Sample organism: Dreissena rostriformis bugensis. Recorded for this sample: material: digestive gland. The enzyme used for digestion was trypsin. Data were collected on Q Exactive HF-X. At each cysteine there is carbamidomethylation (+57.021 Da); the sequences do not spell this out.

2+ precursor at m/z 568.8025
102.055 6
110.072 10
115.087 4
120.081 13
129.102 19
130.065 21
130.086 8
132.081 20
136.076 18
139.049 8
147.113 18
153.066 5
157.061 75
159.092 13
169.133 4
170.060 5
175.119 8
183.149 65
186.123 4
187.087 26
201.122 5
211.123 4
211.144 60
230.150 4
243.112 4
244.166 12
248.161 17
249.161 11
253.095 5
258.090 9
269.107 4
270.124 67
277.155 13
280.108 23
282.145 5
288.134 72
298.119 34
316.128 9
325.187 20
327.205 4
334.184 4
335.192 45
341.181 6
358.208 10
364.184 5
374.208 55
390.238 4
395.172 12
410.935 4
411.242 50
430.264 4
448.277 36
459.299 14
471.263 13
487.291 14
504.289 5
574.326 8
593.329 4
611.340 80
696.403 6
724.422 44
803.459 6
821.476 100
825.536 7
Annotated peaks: 102.055 a1, 129.102 y1-H2O, 130.086 y1-NH3, 136.076 imm Y, 147.113 y1, 159.092 imm W, 183.149 internal PL-CO, 201.122 internal LS, 211.144 internal PL, 230.150 y2-H2O, 248.161 y2, 249.161 internal LY-CO, 277.155 internal LY, 288.134 a2, 298.119 b2-H2O, 316.128 b2, 335.192 y3, 364.184 internal YLS, 374.208 internal PLY, 390.238 internal LYL, 395.172 b3-H2O, 411.242 y7^2, 430.264 y4-H2O, 448.277 y4, 487.291 internal PLYL, 574.326 internal PLYLS, 593.329 y5-H2O, 611.340 y5, 724.422 y6, 803.459 y7-H2O, 821.476 y7
Candidate sequences:
  EWPLYLSTK (confidence 0.99)
Modifications: none
Bonds covered: 7 of 8
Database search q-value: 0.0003